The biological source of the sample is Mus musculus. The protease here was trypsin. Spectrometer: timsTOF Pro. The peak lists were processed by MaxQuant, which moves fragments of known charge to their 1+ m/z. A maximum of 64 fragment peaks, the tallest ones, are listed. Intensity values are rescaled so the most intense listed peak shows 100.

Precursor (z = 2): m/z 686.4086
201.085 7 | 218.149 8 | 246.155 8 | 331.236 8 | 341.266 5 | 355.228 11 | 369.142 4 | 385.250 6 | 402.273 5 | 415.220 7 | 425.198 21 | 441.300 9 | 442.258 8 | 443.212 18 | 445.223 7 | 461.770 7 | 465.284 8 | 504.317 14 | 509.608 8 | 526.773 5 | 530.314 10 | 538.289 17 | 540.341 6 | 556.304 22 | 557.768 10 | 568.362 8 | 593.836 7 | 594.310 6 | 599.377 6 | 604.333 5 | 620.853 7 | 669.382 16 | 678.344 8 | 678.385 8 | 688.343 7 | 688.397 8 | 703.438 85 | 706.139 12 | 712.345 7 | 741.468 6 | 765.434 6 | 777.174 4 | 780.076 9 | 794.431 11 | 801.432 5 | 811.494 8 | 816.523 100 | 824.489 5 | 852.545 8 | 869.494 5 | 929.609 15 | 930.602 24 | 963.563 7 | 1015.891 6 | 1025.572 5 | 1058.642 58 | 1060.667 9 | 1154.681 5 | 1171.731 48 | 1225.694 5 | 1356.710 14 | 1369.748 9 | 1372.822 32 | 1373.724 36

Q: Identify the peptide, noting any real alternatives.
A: EALELLK(lac)TAIAK
Estimated confidence: 90%

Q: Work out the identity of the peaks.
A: 218.149 (y2+ +AK); 331.236 (y3+ +I); 402.273 (y4+ +A); 703.438 (y6+ +K(lac)T); 816.523 (y7+ +L); 929.609 (y8+ +L); 1058.642 (y9+ +E); 1171.731 (y10+ +L); 201.085 (b2+ +EA); 443.212 (b4+ +LE); 556.304 (b5+ +L); 669.382 (b6+ +L); 869.494 (b7+ +K(lac)); 1154.681 (b10+ +TAI); 1225.694 (b11+ +A); 385.250 (y4-NH3+); 425.198 (b4-H2O+); 538.289 (b5-H2O+); 415.220 (a4+)